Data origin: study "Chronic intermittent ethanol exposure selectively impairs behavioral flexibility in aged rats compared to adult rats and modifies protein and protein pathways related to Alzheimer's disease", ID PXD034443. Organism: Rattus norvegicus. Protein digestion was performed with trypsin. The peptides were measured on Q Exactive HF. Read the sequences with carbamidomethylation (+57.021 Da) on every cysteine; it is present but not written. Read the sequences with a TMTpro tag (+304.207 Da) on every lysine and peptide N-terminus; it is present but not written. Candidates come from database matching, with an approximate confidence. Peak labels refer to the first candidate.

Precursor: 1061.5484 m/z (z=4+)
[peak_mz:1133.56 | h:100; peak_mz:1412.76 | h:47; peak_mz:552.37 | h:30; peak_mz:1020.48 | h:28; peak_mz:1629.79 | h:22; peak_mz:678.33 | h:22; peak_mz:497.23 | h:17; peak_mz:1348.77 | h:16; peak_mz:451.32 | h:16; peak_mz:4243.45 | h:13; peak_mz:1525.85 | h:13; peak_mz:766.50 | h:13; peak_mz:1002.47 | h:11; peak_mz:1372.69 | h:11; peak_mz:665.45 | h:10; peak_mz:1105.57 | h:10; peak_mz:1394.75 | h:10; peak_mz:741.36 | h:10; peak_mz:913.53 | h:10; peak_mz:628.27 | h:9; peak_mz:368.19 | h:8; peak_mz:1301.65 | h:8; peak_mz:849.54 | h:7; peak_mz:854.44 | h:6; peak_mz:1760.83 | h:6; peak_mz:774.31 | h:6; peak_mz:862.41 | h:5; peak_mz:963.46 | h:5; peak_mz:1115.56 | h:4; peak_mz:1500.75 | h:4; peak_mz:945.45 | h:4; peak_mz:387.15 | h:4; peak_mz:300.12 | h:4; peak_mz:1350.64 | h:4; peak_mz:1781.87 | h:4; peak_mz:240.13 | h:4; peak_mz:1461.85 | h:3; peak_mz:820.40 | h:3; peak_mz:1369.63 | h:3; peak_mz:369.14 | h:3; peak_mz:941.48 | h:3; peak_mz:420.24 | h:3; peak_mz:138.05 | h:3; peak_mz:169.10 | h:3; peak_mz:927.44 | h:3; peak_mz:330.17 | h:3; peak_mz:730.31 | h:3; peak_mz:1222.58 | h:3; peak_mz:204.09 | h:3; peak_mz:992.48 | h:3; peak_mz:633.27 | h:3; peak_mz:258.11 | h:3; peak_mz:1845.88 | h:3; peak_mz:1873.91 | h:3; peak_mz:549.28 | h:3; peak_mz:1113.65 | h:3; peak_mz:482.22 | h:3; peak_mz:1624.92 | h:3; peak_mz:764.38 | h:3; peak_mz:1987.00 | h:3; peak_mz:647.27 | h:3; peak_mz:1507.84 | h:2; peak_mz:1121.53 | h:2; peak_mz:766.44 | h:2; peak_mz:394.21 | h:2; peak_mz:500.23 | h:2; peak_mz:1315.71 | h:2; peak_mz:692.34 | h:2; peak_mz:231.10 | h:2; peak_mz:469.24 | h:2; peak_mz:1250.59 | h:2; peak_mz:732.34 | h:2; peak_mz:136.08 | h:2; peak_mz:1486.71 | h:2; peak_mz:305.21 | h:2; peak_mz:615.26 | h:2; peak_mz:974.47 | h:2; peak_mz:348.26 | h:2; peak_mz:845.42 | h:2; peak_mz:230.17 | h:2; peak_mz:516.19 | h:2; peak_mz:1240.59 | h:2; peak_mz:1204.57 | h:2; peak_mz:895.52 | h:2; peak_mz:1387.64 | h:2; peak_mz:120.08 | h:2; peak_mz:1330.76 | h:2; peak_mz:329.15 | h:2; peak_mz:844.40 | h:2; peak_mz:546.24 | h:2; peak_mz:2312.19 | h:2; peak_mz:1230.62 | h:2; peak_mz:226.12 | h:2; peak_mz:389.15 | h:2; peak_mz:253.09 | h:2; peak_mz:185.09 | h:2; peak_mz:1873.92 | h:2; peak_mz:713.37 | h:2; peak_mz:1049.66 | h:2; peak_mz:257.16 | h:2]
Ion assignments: 451.32: y1 +K | 552.37: y2 +T | 665.45: y3 +L | 766.50: y4 +T | 913.53: y5 +M(ox) | 1113.65: y7 +SI | 1315.71: y9 +SD | 1412.76: y10 +P | 1525.85: y11 +L | 1624.92: y12 +V | 420.24: b1 +D | 549.28: b2 +E | 678.33: b3 +E | 862.41: b5 +PS | 963.46: b6 +T | 1020.48: b7 +G | 1133.56: b8 +I | 1230.62: b9 +P | 1301.65: b10 +A | 1372.69: b11 +A | 1500.75: b12 +Q | 1629.79: b13 +E | 1760.83: b14 +M | 1873.92: b15 +L | 1987.00: b16 +L | 849.54: y5-CH4SO | 895.52: y5-H2O | 1049.66: y7-CH4SO | 1348.77: y10-CH4SO | 1394.75: y10-H2O | 1461.85: y11-CH4SO | 1507.84: y11-H2O | 844.40: b5-H2O | 945.45: b6-H2O | 1002.47: b7-H2O | 1115.56: b8-H2O | 992.48: a7 | 1105.57: a8 | 169.10: PA internal | 185.09: PS internal | 231.10: ET internal | 240.13: PAA internal | 258.11: QE internal | 300.12: PSD internal | 329.15: AQE internal | 330.17: TEV internal | 368.19: PAAQ internal | 387.15: PSDS internal | 389.15: QEM internal | 497.23: PAAQE internal | 500.23: PSDSI internal | 628.27: PAAQEM internal | 647.27: PSDSIM(ox) internal | 305.21: cleaved tag
Candidates, best first:
1. DEEPSTGIPAAQEMLLSSETEVVLPSDSIM(ox)TLTK (high)
Modified residues: oxidation on M30; Calculated monoisotopic mass: 4242.1672 Da; Cleavages seen: 25 of 33; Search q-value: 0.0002; Species: Rattus norvegicus